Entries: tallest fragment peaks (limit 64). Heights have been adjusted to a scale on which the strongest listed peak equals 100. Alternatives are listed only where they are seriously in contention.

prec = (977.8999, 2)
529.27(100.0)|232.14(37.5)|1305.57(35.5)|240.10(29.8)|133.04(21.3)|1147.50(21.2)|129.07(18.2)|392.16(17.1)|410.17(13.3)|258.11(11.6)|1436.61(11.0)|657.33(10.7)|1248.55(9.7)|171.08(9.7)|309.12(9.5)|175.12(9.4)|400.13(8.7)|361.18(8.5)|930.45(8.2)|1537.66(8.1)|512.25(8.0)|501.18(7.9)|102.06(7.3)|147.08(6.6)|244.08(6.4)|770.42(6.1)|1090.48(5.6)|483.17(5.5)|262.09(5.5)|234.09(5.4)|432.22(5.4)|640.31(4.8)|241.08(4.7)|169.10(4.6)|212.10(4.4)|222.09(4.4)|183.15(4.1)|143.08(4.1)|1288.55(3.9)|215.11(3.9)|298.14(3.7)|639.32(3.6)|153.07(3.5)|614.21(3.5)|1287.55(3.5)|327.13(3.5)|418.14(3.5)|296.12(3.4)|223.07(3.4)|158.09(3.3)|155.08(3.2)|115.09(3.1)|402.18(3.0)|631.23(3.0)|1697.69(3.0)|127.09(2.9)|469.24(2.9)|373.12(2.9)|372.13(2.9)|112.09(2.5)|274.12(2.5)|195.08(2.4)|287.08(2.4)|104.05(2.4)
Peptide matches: {"EQC(+57.02)TMGTGC(+57.02)C(+57.02)LQPAEGR": 0.99}
Modified residues: carbamidomethylation on C3, carbamidomethylation on C9 and carbamidomethylation on C10; Monoisotopic mass: 1953.7801 Da; Precursor error: +2.6 ppm; Source protein: Tenascin (Tnc, Q80YX1); Location: 138-154
Peak assignments:
175.12  y1
232.14  y2
361.18  y3
432.22  y4
529.27  y5
657.33  y6
770.42  y7
930.45  y8
1090.48  y9
1147.50  y10
1248.55  y11
1305.57  y12
1436.61  y13
1537.66  y14
1697.69  y15
258.11  b2
418.14  b3
158.09  y1-NH3
215.11  y2-NH3
512.25  y5-NH3
639.32  y6-H2O
640.31  y6-NH3
1287.55  y12-H2O
1288.55  y12-NH3
240.10  b2-H2O
241.08  b2-NH3
400.13  b3-H2O
501.18  b4-H2O
102.06  a1
169.10  PA internal
234.09  C(+57.02)T-CO internal
244.08  C(+57.02)T-H2O internal
262.09  C(+57.02)T internal
274.12  C(+57.02)L internal
298.14  PAE internal
402.18  C(+57.02)LQ internal
104.05  immonium M
112.09  immonium R-NH3
133.04  immonium C(cam)

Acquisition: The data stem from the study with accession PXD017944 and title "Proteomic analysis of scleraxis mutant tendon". Sample source (organism): Mus musculus. Recorded for this sample: material: plantaris tendon; genotype: wild type; treatment: mechanical overload; time: 14 days overload; extract: 4 M guanidine-HCl soluble fraction. Enzyme: trypsin. Note that the instrument was Q Exactive.